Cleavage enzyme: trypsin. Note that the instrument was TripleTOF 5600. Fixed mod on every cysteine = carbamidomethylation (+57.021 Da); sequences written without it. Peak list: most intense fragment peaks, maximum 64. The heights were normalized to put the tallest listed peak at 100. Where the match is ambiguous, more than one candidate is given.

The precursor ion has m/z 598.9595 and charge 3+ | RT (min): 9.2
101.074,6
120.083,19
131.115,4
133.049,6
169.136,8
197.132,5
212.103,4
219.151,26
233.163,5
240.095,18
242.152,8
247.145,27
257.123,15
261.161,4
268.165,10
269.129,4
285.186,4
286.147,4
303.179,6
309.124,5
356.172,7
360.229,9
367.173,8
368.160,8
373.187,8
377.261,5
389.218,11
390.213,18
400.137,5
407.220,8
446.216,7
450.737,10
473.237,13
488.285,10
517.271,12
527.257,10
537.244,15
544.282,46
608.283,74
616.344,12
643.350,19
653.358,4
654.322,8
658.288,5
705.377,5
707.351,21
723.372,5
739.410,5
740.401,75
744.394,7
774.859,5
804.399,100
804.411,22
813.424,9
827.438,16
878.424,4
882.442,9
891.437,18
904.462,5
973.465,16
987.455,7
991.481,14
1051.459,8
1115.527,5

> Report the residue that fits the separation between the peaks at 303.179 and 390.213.
That is a gap of 87.034, so it matches serine (S) (residue mass 87.032).

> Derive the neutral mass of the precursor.
The m/z less the proton mass (1.00728), all multiplied by 3, is 1793.857 Da.

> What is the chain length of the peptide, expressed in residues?
15 residues.

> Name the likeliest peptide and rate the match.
{"VFLQQQCSPVAM[+15.9949]SQR": "secure, 99%"}

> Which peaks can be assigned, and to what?
804.40: y7
740.40: y7-CH4SO
608.28: y5
544.28: y5-CH4SO
247.15: b2
219.15: a2
707.35: y6
120.08: F immonium
643.35: y6-CH4SO
891.44: y8
390.21: y3
827.44: y8-CH4SO
973.47: b8-H2O
537.24: y4
257.12: int QQ
991.48: b8
616.34: b5
389.22: int FLQ
268.17: int PVA
488.29: b4
360.23: b3
242.15: int LQ
373.19: y3-NH3
1051.46: y9
446.22: y8(2+)
744.39: b6
303.18: y2
233.16: int FL-CO
774.86: y13(2+)
1115.53: y10-CH4SO
261.16: int FL
269.13: y4(2+)
286.15: y2-NH3

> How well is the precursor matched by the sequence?
Theory gives m/z 598.9590; the error is then +0.8 ppm.

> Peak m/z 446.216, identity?
m/z 446.216 corresponds to y8(2+), i.e. the last 8 residues (SPVAMSQR), charge 2+.

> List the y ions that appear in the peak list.
y2, y3, y4, y5, y6, y7, y8, y9 and y13.

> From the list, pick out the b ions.
b2, b3, b4, b5, b6 and b8.